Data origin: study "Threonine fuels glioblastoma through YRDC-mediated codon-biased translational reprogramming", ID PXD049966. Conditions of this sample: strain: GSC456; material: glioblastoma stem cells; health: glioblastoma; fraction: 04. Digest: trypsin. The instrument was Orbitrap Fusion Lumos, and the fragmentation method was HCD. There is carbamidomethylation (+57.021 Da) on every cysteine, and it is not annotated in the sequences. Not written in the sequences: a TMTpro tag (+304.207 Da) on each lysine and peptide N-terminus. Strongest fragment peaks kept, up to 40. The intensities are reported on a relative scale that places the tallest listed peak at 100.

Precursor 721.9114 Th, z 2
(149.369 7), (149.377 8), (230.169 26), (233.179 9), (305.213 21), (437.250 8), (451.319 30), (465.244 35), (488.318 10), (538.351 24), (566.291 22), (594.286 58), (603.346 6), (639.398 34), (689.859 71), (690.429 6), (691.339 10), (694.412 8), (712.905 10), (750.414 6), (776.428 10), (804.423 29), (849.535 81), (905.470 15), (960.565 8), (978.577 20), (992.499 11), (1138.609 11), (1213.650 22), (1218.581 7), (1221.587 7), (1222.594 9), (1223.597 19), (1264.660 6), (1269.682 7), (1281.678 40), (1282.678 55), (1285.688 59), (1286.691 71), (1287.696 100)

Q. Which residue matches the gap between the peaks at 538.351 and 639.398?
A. Measured gap 101.047 versus residue mass 101.048: a match to threonine (T).

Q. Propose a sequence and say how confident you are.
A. CEPITSK
Chance of being right: 0.99

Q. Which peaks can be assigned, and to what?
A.
whole tag	305.213
a1	437.250
y1	451.319
b1	465.244
y2	538.351
a2	566.291
b2	594.286
y3	639.398
b3	691.339
parent-H2O^2+	712.905
a4	776.428
b4	804.423
y5	849.535
b5	905.470
y6-H2O	960.565
y6	978.577
b6	992.499

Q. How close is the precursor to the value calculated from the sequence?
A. The error is -0.9 ppm relative to the theoretical m/z of 721.9121.